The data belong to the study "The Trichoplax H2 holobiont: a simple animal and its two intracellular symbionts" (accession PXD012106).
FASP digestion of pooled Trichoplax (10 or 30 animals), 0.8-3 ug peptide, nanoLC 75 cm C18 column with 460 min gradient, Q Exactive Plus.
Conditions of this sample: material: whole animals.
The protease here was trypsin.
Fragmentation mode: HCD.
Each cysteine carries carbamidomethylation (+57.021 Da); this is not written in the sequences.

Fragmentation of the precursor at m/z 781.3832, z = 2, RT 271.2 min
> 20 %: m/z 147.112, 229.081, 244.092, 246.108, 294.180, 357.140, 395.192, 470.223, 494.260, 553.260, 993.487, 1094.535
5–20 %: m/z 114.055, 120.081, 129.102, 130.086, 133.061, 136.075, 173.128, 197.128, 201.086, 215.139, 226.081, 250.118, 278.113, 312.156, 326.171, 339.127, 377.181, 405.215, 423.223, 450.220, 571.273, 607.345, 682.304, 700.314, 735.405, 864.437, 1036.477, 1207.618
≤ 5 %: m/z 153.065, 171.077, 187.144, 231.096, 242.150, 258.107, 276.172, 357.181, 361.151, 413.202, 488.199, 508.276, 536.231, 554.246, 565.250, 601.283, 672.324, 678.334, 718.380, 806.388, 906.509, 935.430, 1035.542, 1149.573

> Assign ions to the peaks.
y1	147.112
y4	450.220
y5	565.250
y6	678.334
y7	806.388
y8	935.430
y9	1036.477
y10	1149.573
b3	312.156
b4	413.202
y1-H2O	129.102
y1-NH3	130.086
b4-H2O	395.192
b5-H2O	508.276
b10-H2O	1094.535
a2	197.128

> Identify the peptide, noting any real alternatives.
[Gln->pyro-Glu]-QLSTLTEQLDSSEK (prob. 99%)